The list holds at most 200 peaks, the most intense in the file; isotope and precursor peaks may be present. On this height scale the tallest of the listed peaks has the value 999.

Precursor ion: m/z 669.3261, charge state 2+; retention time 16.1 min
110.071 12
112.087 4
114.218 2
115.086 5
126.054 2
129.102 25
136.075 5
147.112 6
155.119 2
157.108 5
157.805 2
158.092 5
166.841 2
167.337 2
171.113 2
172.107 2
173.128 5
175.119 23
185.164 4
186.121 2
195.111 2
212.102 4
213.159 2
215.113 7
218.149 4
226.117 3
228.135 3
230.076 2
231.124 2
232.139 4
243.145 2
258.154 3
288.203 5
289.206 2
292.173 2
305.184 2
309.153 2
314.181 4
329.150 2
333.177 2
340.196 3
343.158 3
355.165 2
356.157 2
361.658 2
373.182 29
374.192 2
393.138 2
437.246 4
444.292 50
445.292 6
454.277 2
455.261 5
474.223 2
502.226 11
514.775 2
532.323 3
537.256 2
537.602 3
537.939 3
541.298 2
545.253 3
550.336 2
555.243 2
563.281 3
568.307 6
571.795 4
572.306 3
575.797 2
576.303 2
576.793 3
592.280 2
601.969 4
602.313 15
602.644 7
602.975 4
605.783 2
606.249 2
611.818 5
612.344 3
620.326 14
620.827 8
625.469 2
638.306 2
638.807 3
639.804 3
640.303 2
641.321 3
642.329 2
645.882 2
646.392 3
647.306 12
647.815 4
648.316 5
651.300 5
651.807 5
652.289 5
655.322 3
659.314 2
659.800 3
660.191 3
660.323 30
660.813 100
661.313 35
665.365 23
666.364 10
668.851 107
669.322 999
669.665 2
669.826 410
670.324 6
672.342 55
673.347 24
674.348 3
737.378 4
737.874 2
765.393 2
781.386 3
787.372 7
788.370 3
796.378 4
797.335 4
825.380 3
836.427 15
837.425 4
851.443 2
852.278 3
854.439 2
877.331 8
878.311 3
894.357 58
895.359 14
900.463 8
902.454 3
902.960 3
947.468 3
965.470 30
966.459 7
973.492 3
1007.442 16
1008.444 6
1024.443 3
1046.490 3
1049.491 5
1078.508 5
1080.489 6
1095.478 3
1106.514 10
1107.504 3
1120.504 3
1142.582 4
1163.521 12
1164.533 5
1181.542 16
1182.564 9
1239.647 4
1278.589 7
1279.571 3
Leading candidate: RTDEYGGDLVGR (confidence 99%)
Monoisotopic mass: 1336.6371 Da; Cleavages seen: 9 of 11; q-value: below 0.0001; Protein: NADH:flavin oxidoreductase/NADH oxidase (Amuc_1951, B2UNP8); Protein positions: 188-199; Species: Akkermansia muciniphila; Residues the ladder does not order: Y5-G6, G7-D8
Peak labels: 175.12 y1, 232.14 y2, 444.29 y4, 836.43 y8, 965.47 y9, 1080.49 y10, 1181.54 y11, 258.15 b2, 373.18 b3, 502.23 b4, 361.66 b6 2+, 894.36 b8, 1007.44 b9, 1106.51 b10, 1163.52 b11, 157.11 y1-H2O, 158.09 y1-NH3, 215.11 y2-NH3, 314.18 y3-NH3, 947.47 y9-H2O, 474.22 y9-H2O 2+, 355.17 b3-H2O, 356.16 b3-NH3, 877.33 b8-NH3, 545.25 b10-NH3 2+, 1078.51 a10, 660.32 precursor-H2O 2+, 660.81 precursor-NH3 2+, 669.32 precursor 2+, 185.16 int(LV-CO), 213.16 int(LV), 230.08 int(GGD), 343.16 int(GGDL), 393.14 int(YGGD), 112.09 imm. R-NH3, 136.08 imm. Y, 445.29 y4 isotope, 661.31 precursor-NH3 2+ isotope, 669.83 precursor 2+ isotope, 670.32 precursor 2+ 2nd isotope, 837.43 y8 isotope, 895.36 b8 isotope, 1008.44 b9 isotope, 1164.53 b11 isotope

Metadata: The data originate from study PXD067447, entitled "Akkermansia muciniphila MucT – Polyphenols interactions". Organism(s): Akkermansia muciniphila ATCC BAA-835. Recorded for this sample: strain: MucT (ATCC BAA-835); material: cells; medium: basal medium; treatment: vehicle control; time: 21 h. Enzyme: trypsin. Spectra from Orbitrap Exploris 480, fragmentation method HCD.